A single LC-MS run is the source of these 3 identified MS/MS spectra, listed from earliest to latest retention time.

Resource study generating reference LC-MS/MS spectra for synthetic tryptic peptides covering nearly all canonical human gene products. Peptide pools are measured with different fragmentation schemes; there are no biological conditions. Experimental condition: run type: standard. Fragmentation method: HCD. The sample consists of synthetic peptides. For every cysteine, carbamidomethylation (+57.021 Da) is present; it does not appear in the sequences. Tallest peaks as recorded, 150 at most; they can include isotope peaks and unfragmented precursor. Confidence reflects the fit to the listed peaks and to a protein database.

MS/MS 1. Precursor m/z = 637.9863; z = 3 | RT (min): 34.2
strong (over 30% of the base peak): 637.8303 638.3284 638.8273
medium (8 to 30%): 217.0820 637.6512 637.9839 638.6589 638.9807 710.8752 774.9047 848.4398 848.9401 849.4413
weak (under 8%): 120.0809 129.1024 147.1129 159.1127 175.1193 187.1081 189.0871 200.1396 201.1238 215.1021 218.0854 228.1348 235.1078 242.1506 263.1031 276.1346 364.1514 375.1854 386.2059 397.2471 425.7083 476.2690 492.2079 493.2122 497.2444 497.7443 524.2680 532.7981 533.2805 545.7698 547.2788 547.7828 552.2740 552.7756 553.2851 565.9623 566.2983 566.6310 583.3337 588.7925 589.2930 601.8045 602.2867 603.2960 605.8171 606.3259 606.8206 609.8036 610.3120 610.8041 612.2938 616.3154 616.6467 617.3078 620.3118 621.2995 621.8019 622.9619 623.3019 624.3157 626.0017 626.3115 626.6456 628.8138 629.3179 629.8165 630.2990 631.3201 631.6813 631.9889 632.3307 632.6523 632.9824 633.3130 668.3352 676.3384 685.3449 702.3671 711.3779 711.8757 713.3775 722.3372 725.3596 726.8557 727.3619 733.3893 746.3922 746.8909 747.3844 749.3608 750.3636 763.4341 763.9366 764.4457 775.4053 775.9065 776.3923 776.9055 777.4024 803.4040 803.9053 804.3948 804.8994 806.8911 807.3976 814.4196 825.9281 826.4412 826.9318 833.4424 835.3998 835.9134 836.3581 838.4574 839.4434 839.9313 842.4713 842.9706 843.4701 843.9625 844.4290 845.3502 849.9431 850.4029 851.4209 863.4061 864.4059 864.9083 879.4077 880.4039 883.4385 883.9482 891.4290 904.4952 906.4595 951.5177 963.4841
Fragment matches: 147.1129 [y1+]; 733.3893 [y7+]; 710.8752 [y13++]; 746.3922 [y14++]; 774.9047 [y15++]; 848.4398 [y16++]; 565.9623 [y16+++]; 217.0820 [b2+]; 364.1514 [b3+]; 492.2079 [b5+]; 129.1024 [y1-H2O+]; 702.3671 [y13-NH3++]; 839.4434 [y16-H2O++]; 839.9313 [y16-NH3++]; 524.2680 [b10-NH3++]; 189.0871 [a2+]; 631.9889 [prec-H2O+++]; 637.9839 [prec+++]; 276.1346 [int FGA]; 120.0809 [F immonium]; 218.0854 [b2+ 13C]; 493.2122 [b5+ 13C]; 566.2983 [y16+++ 13C]; 566.6310 [y16+++ 13C2]; 711.3779 [y13++ 13C]; 711.8757 [y13++ 13C2]; 746.8909 [y14++ 13C]; 775.4053 [y15++ 13C]; 775.9065 [y15++ 13C2]; 848.9401 [y16++ 13C]; 849.4413 [y16++ 13C2]; 849.9431 [y16++ 13C3]
Assignment: SEFGAPIKFSDQNASSVK
Conf.: strong
Modified residues: none
Order not fixed by the main ion series: S1-E2, P6-D11, Q12-V17
Probably co-isolated: AGAKPDQIGIITPYEGQR [z=3] - 175.1193 [y1+]; 668.3352 [b7+]; 749.3608 [y6+]; 850.4029 [y7+]; 963.4841 [y8+]

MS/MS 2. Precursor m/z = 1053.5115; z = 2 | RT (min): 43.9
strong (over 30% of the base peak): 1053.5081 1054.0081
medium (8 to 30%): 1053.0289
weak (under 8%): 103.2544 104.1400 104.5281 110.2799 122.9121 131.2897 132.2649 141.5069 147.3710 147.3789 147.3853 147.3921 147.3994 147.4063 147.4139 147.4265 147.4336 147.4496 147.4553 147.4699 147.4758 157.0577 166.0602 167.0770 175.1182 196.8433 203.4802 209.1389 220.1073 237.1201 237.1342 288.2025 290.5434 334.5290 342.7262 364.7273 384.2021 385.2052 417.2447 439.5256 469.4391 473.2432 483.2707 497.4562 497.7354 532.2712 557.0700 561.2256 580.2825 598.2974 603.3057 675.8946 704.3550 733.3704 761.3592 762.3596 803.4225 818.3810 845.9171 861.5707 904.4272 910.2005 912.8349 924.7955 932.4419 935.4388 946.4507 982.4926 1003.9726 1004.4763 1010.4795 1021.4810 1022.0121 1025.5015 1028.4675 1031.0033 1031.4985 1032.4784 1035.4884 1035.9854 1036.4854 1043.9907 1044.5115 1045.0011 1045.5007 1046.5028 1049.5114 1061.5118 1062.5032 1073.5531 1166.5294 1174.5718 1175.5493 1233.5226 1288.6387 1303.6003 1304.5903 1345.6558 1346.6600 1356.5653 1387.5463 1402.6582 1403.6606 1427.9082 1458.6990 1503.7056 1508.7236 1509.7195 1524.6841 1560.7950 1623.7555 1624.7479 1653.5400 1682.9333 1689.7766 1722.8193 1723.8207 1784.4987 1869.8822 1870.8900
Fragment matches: 175.1182 [y1+]; 288.2025 [y2+]; 417.2447 [y3+]; 532.2712 [y4+]; 603.3057 [y5+]; 704.3550 [y6+]; 803.4225 [y7+]; 1061.5118 [y9+]; 1288.6387 [y11+]; 1345.6558 [y12+]; 1508.7236 [y13+]; 1623.7555 [y14+]; 1722.8193 [y15+]; 1869.8822 [y16+]; 935.4388 [y16++]; 1003.9726 [y17++]; 237.1342 [b2+]; 384.2021 [b3+]; 483.2707 [b4+]; 598.2974 [b5+]; 761.3592 [b6+]; 818.3810 [b7+]; 1303.6003 [b11+]; 1402.6582 [b12+]; 1503.7056 [b13+]; 1689.7766 [b15+]; 580.2825 [b5-H2O+]; 209.1389 [a2+]; 733.3704 [a6+]; 1044.5115 [prec-H2O++]; 1053.5081 [prec++]; 385.2052 [b3+ 13C]; 762.3596 [b6+ 13C]; 1004.4763 [y17++ 13C]; 1054.0081 [prec++ 13C]; 1346.6600 [y12+ 13C]; 1403.6606 [b12+ 13C]; 1509.7195 [y13+ 13C]; 1624.7479 [y14+ 13C]; 1723.8207 [y15+ 13C]; 1870.8900 [y16+ 13C]
Assignment: VHFVDYGNIEEVTADELR
Conf.: very strong
Modified residues: none
Order not fixed by the main ion series: N8-I9

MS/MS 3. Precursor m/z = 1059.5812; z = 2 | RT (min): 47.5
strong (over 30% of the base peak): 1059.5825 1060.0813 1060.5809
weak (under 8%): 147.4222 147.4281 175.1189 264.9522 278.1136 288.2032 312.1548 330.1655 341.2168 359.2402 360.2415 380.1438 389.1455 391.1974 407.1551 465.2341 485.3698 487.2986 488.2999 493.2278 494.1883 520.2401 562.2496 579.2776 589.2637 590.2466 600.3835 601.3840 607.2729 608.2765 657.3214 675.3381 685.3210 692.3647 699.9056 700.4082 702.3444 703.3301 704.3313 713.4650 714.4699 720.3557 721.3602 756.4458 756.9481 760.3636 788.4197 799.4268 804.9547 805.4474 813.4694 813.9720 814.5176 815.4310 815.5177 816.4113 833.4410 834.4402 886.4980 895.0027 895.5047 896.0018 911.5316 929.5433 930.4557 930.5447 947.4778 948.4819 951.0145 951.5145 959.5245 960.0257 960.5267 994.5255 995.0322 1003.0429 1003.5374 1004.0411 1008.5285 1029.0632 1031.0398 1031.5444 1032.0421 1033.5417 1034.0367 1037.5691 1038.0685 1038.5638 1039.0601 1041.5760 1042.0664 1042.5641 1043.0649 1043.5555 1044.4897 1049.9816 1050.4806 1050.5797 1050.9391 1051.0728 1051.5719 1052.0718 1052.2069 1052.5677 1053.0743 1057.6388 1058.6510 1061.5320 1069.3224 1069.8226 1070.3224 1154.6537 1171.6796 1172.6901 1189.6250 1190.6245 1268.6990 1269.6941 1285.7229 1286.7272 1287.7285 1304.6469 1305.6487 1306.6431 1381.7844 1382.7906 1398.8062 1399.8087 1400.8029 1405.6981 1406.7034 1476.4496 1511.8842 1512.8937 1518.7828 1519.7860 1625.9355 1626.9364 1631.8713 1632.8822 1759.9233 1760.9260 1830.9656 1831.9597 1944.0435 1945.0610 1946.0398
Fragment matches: 175.1189 [y1+]; 288.2032 [y2+]; 359.2402 [y3+]; 487.2986 [y4+]; 600.3835 [y5+]; 713.4650 [y6+]; 814.5176 [y7+]; 929.5433 [y8+]; 1057.6388 [y9+]; 1171.6796 [y10+]; 1285.7229 [y11+]; 1398.8062 [y12+]; 699.9056 [y12++]; 1511.8842 [y13+]; 756.4458 [y13++]; 1625.9355 [y14+]; 813.4694 [y14++]; 895.0027 [y15++]; 959.5245 [y16++]; 1003.0429 [y17++]; 330.1655 [b3+]; 493.2278 [b4+]; 607.2729 [b5+]; 720.3557 [b6+]; 833.4410 [b7+]; 947.4778 [b8+]; 1061.5320 [b9+]; 1189.6250 [b10+]; 1304.6469 [b11+]; 1405.6981 [b12+]; 1518.7828 [b13+]; 1631.8713 [b14+]; 1759.9233 [b15+]; 1830.9656 [b16+]; 1944.0435 [b17+]; 911.5316 [y8-H2O+]; 1154.6537 [y10-NH3+]; 1268.6990 [y11-NH3+]; 1381.7844 [y12-NH3+]; 804.9547 [y14-NH3++]; 886.4980 [y15-NH3++]; 951.0145 [y16-NH3++]; 994.5255 [y17-NH3++]; 312.1548 [b3-H2O+]; 589.2637 [b5-H2O+]; 590.2466 [b5-NH3+]; 702.3444 [b6-H2O+]; 703.3301 [b6-NH3+]; 815.4310 [b7-H2O+]; 816.4113 [b7-NH3+]; 930.4557 [b8-NH3+]; 465.2341 [a4+]; 579.2776 [a5+]; 692.3647 [a6+]; 805.4474 [a7+]; 1050.5797 [prec-H2O++]; 1051.0728 [prec-NH3++]; 1059.5825 [prec++]; 278.1136 [int YN]; 341.2168 [int NIL]; 380.1438 [int SEY]; 389.1455 [int EYN-H2O]; 391.1974 [int YNI]; 407.1551 [int EYN]; 494.1883 [int SEYN]; 520.2401 [int EYNI]; 360.2415 [y3+ 13C]; 488.2999 [y4+ 13C]; 601.3840 [y5+ 13C]; 608.2765 [b5+ 13C]; 700.4082 [y12++ 13C]; 704.3313 [b6-NH3+ 13C]; 714.4699 [y6+ 13C]; 721.3602 [b6+ 13C]; 756.9481 [y13++ 13C]; 813.9720 [y14++ 13C]; 815.5177 [y7+ 13C]; 834.4402 [b7+ 13C]; 895.5047 [y15++ 13C]; 896.0018 [y15++ 13C2]; 930.5447 [y8+ 13C]; 948.4819 [b8+ 13C]; 951.5145 [y16-NH3++ 13C]; 960.0257 [y16++ 13C]; 960.5267 [y16++ 13C2]; 995.0322 [y17-NH3++ 13C]; 1003.5374 [y17++ 13C]; 1004.0411 [y17++ 13C2]; 1051.5719 [prec-NH3++ 13C]; 1052.0718 [prec-NH3++ 13C2]; 1052.5677 [prec-NH3++ 13C3]; 1058.6510 [y9+ 13C]; 1060.0813 [prec++ 13C]; 1060.5809 [prec++ 13C2]; 1172.6901 [y10+ 13C]; 1190.6245 [b10+ 13C]; 1269.6941 [y11-NH3+ 13C]; 1286.7272 [y11+ 13C]; 1287.7285 [y11+ 13C2]; 1305.6487 [b11+ 13C]; 1306.6431 [b11+ 13C2]; 1382.7906 [y12-NH3+ 13C]; 1399.8087 [y12+ 13C]; 1400.8029 [y12+ 13C2]; 1406.7034 [b12+ 13C]; 1512.8937 [y13+ 13C]; 1519.7860 [b13+ 13C]; 1626.9364 [y14+ 13C]; 1632.8822 [b14+ 13C]; 1760.9260 [b15+ 13C]; 1831.9597 [b16+ 13C]; 1945.0610 [b17+ 13C]
Assignment: LSEYNILNNKDTLLQALR
Conf.: very strong
Modified residues: none
Order not fixed by the main ion series: none